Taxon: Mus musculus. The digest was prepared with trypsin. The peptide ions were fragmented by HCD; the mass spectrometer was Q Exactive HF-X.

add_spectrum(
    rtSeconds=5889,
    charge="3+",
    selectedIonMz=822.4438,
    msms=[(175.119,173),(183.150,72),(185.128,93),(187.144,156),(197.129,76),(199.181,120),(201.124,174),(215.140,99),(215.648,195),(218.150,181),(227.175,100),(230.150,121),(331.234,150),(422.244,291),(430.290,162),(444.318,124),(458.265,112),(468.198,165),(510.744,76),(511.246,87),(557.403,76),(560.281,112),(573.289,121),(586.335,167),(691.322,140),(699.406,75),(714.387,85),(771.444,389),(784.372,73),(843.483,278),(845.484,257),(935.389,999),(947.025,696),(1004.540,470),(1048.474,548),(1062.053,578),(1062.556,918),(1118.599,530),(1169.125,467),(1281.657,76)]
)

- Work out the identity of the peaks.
  1062.56 -> y18 2+ 13C | 947.03 -> y16 2+ | 1062.05 -> y18 2+ | 1118.60 -> y19 2+ | 1004.54 -> y17 2+ | 1169.13 -> y20 2+ | 771.44 -> y13 2+ | 422.24 -> y7 2+ | 843.48 -> y7 | 215.65 -> y3 2+ | 175.12 -> y1 | 430.29 -> y3 | 187.14 -> internal TL-CO | 573.29 -> b5 | 230.15 -> b2 | 199.18 -> internal II-CO | 458.27 -> b4 | 227.18 -> internal II | 215.14 -> internal TL | 185.13 -> internal AI | 1281.66 -> b11 | 197.13 -> internal TL-H2O | 699.41 -> internal PFIILD

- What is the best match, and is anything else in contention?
  KTLDDGFFPFIILDAINDRVR
Match probability: 0.99
Further peaks fit a co-eluting peptide: SSRQTMEDLISSWQYDHLTATYLLLLAK (4+, m/z 821.67): 218.15 -> y2 | 331.23 -> y3 | 444.32 -> y4 | 557.40 -> y5 | 560.28 -> b5 | 691.32 -> b6 | 935.39 -> b8 | 1048.47 -> b9